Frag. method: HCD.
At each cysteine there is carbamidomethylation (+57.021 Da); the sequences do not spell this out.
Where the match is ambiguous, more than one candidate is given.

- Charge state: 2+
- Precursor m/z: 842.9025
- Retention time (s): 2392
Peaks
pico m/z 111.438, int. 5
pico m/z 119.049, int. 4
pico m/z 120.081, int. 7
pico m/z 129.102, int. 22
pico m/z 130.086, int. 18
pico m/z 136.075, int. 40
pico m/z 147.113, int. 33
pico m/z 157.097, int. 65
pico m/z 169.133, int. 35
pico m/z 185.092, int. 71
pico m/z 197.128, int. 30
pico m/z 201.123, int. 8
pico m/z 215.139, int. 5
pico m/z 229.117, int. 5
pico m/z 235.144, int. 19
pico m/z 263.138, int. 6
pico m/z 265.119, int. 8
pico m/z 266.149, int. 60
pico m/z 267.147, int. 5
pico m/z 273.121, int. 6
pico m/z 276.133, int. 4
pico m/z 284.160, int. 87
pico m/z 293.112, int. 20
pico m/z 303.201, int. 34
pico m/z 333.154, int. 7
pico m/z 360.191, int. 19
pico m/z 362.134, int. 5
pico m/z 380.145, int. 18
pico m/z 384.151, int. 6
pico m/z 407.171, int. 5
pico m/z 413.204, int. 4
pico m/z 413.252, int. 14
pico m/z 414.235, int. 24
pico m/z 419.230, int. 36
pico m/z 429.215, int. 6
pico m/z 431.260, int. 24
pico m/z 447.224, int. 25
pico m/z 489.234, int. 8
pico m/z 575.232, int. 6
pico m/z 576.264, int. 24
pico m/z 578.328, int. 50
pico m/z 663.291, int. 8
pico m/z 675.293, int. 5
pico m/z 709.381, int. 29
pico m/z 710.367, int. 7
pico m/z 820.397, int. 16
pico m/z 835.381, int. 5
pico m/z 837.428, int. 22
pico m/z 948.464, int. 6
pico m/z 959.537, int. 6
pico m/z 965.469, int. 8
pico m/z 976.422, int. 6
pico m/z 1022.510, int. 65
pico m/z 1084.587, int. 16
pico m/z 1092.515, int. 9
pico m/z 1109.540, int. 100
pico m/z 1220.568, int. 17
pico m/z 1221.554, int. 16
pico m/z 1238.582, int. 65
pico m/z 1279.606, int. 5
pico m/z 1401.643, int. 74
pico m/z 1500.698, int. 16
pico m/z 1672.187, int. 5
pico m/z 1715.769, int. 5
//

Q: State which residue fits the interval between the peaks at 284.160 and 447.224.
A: Measured gap 163.064 versus residue mass 163.063: a match to tyrosine (Y).

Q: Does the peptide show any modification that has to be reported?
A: Modifications to report: none.

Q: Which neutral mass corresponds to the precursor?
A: 1683.790 Da, where the mass equals 2 times (m/z − 1.00728).

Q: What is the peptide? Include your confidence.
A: SPVYESGQQMFQGVK
Estimated confidence: confident

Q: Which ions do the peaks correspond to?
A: immonium F = 120.081, y1-H2O = 129.102, y1-NH3 = 130.086, immonium Y = 136.075, y1 = 147.113, a2 = 157.097, internal PV-CO = 169.133, b2 = 185.092, internal PV = 197.128, internal VY-CO = 235.144, internal VY = 263.138, internal YE-CO = 265.119, b3-H2O = 266.149, internal SGQ = 273.121, internal FQ = 276.133, b3 = 284.160, internal YE = 293.112, y3 = 303.201, internal FQG = 333.154, internal PVY = 360.191, internal YES-H2O = 362.134, internal YES = 380.145, internal QMF = 407.171, y4-H2O = 413.252, y4-NH3 = 414.235, a4 = 419.230, b4-H2O = 429.215, y4 = 431.260, b4 = 447.224, internal PVYE = 489.234, b5 = 576.264, y5 = 578.328, b6 = 663.291, y7-NH3 = 820.397, y7 = 837.428, y8-NH3 = 948.464, y9 = 1022.510, y10-NH3 = 1092.515, y10 = 1109.540, y11-H2O = 1220.568, y11-NH3 = 1221.554, y11 = 1238.582, y12 = 1401.643, y13 = 1500.698

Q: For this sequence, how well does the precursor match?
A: From the calculated m/z, 842.9036, an error of -1.3 ppm follows.

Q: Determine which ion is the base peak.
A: The peak at m/z 1109.540 is y10: the last 10 residues (SGQQMFQGVK), charge 1+.

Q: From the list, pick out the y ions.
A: y1, y3, y4, y5, y7, y9, y10, y11, y12 and y13.

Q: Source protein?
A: Kallikrein-5 (KLK5, Q9Y337), residues 124 to 138.